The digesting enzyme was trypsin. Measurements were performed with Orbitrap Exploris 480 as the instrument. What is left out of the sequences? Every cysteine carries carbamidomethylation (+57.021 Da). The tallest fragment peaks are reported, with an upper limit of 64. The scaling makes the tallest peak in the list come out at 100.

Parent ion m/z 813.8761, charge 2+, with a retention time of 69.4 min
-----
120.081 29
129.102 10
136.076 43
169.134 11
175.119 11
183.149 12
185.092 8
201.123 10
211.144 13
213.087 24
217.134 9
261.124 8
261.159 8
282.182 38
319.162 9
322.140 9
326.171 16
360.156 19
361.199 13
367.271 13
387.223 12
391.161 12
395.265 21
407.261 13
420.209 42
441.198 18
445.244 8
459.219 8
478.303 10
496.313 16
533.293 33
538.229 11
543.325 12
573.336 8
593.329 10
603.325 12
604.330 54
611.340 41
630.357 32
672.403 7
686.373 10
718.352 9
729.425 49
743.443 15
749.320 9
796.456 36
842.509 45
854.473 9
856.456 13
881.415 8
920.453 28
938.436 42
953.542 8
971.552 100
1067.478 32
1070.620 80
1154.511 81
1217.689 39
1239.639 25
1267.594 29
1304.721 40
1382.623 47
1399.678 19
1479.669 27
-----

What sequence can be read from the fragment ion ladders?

Precursor m/z = 813.8761, charge = 2+, neutral mass = 1625.738 Da.

Here is the y series, read from the C-terminus and starting from water plus a proton (19.018):
y1 175.119: +156.101 = R
y2 361.199: +186.080 = W
y4 603.325: +242.126 = perhaps E + L/I, or K + N (order unknown)
y5 718.352: +115.027 = D
y6 881.415: +163.063 = Y
y7 938.436: +57.021 = G
y8 1067.478: +129.042 = E
y9 1154.511: +87.033 = S
y10 1267.594: +113.083 = L/I
y11 1382.623: +115.029 = D
y12 1479.669: +97.046 = P
Step from the final y ion to the whole peptide (MH+): 147.08 = F

The steps fix FPDLSEGYD[242.126 Da]WR, where a mass stands for residues that they leave open. Read L as L or I.

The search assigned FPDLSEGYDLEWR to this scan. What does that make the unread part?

- LE: calculated 242.127, observed 242.126
The whole peptide comes to 1625.736 Da, against 1625.738 measured.

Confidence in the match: 0.99
Peak assignments: imm. F 120.08 | imm. Y 136.08 | y1 175.12 | a2 217.13 | PDL internal 326.17 | b3 360.16 | y2 361.20 | y4 603.33 | y5 718.35 | y6 881.42 | y7 938.44 | y8 1067.48 | y9 1154.51 | y10 1267.59 | y11 1382.62 | y12 1479.67